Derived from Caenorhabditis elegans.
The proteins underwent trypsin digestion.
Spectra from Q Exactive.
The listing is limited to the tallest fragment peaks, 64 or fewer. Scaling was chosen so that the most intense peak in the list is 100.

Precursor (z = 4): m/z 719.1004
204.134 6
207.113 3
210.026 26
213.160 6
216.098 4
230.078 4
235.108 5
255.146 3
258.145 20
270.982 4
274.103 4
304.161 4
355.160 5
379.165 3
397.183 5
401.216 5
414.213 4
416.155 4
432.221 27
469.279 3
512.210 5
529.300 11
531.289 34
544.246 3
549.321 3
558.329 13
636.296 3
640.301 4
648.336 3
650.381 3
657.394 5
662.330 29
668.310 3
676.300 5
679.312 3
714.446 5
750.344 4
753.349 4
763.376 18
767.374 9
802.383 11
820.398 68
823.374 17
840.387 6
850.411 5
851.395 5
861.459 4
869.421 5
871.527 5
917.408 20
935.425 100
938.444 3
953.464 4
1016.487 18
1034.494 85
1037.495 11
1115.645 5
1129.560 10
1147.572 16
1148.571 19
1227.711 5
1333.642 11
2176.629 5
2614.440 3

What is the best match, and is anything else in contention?
SVAYNTGFLTTGVDNWLVDGTMVQER
Confidence: 99%

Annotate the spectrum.
935.425: y8, 1034.494: y9, 820.398: y7, 531.289: y4, 662.330: y5, 432.221: y3, 258.145: b3, 917.408: y8-H2O, 1148.571: y10 13C, 1016.487: y9-H2O, 763.376: y6, 1147.572: y10, 802.383: y7-H2O, 1037.495: b10-NH3, 1129.560: y10-H2O, 840.387: b8, 213.160: internal LV, 676.300: b7-NH3, 851.395: y15-NH3(2+), 235.108: internal AY, 416.155: internal DNW, 953.464: b9, 230.078: internal DN, 414.213: y3-H2O, 304.161: y2, 274.103: internal DGT, 216.098: internal NT, 636.296: b6, 207.113: internal AY-CO

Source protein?
Up-regulated in Daf-2 domain-containing protein (pud-1.2, G5EET8), residues 59 to 84.

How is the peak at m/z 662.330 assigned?
The identity of the m/z 662.330 peak is y5: the last 5 residues (MVQER), charge 1+.

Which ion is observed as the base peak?
Peak m/z 935.425 -> y8: the last 8 residues (DGTMVQER), charge 1+.